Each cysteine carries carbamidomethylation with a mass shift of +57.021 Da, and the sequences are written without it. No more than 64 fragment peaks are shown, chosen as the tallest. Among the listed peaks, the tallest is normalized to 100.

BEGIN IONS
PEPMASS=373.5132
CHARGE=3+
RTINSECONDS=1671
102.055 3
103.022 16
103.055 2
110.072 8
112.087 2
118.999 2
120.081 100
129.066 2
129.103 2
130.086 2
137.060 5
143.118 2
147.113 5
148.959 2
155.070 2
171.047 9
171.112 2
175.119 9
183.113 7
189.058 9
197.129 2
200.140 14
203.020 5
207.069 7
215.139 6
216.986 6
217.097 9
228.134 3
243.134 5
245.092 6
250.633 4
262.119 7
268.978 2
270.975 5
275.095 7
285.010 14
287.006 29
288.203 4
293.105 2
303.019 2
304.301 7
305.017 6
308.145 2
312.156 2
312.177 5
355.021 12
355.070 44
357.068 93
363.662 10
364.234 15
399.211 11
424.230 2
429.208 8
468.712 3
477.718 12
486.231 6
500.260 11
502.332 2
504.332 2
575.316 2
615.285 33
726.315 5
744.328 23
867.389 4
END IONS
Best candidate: FNLEDTSHR
Est. probability: 0.99
Alternatives: none close
Mods: none | Formula: C47H71N15O17 | Theoretical neutral mass: 1117.5152 Da | Precursor error: +2.3 ppm | Matched intensity: 45% | Bond coverage: 8 of 8 | Source protein: DBF4-type zinc finger-containing protein 2 (ZDBF2, Q9HCK1) | Taxon: Homo sapiens | Residues the ladder does not order: none
Fragment ions:
- 120.081: immonium F
- 615.285: y5
- 744.328: y6
- 200.140: internal NL-28
- 477.718: y8-17^2
- 399.211: y3
- 500.260: y4
- 363.662: y6-18^2
- 175.119: y1
- 429.208: y7^2
- 110.072: immonium H
- 262.119: b2
- 215.139: internal LE-28
- 245.092: b2-17
- 486.231: y8^2
- 312.177: y2
- 726.315: y6-18
- 243.134: internal LE
- 250.633: y4^2
- 102.055: immonium E
- 228.134: internal NL
- 112.087: immonium R-17
- 308.145: y5^2

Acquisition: Organism(s): Homo sapiens. Sample conditions: strain: U2OS; material: cells; method: Q Exactive HF; fraction: F1. Cleaved with trypsin. Ions fragmented via HCD.